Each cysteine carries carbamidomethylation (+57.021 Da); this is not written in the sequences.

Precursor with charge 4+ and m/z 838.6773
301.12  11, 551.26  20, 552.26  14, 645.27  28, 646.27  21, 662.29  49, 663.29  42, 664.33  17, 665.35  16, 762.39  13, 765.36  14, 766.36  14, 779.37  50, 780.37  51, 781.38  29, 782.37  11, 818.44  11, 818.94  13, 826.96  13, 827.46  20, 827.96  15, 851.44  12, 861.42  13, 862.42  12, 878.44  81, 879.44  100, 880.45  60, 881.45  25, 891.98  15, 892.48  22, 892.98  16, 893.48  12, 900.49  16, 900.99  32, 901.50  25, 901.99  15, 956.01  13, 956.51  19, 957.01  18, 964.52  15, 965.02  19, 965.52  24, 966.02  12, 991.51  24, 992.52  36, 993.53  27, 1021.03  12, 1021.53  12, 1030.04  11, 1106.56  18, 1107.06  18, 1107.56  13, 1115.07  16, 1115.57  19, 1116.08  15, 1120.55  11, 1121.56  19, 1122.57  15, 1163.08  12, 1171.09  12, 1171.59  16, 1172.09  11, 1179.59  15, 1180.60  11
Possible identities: no peptide assigned
Precursor neutral mass: 3350.680 Da

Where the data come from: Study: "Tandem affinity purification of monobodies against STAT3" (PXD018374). The sample comes from Homo sapiens. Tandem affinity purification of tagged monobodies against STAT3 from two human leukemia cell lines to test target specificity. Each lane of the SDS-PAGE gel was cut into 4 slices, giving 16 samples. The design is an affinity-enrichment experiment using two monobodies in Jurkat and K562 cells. MS used: Q Exactive. Fragment masses are of low resolution, good to about 0.5 m/z.